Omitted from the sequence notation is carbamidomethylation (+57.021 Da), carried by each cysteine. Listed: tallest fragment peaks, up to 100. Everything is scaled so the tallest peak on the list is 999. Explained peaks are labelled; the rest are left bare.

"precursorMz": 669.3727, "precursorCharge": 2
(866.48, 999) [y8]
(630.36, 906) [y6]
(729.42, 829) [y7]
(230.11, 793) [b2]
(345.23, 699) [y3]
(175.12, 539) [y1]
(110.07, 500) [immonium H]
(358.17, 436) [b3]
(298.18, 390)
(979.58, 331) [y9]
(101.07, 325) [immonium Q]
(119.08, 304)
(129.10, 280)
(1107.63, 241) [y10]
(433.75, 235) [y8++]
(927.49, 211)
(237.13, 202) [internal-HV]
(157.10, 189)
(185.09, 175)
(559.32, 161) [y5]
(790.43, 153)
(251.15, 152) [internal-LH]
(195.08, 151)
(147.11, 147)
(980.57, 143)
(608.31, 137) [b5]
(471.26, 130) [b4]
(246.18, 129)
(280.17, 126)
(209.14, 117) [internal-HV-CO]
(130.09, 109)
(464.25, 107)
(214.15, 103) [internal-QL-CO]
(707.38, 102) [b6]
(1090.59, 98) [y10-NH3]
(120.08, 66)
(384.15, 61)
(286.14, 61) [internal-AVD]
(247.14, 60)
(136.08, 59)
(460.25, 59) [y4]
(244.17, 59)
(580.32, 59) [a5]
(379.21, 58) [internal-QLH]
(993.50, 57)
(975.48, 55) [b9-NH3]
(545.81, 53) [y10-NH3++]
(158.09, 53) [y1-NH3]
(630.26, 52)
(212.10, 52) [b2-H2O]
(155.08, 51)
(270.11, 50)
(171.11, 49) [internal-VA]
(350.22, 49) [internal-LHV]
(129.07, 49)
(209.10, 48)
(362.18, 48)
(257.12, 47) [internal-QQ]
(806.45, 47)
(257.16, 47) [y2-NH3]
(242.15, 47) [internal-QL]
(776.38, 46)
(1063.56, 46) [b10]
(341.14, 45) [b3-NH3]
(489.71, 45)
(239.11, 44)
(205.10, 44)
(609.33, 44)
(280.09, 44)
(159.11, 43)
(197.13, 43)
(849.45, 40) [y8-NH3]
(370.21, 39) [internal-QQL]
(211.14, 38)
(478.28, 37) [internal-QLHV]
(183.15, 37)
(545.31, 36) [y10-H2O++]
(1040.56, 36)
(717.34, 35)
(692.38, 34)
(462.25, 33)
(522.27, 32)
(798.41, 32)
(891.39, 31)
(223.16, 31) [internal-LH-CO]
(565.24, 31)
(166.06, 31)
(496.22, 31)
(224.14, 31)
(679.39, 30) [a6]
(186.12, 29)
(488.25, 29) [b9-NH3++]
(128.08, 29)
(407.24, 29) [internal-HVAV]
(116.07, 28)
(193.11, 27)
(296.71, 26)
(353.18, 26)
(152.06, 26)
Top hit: TQQLHVAVDAVR selected as M+1
Assignment confidence: high, 90%
Modified residues: none | Elemental formula: C57H97N19O18 | Theoretical neutral mass: 1335.7259 Da | Observed mass: 1336.731 Da (M+1 peak) | Residues whose order the peaks leave open: T1-Q2
Another precursor seems to contribute: SPLIHASAESVVK/2 at m/z 669.37, with y1 147.11, b2 185.09, y2 246.18, b3 298.18, y8 790.43, y9 927.49, b10 993.50

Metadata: Sample from Neurospora crassa. Conditions of this sample: strain: FGSC 2489; genotype: wild type; medium: Vogel's salts, pre-grown on 2% sucrose; treatment: D-galacturonic acid + L-rhamnose; dose: 1 mM each; time: 2 minute. Protease for the digest: trypsin. The instrument used was Q Exactive.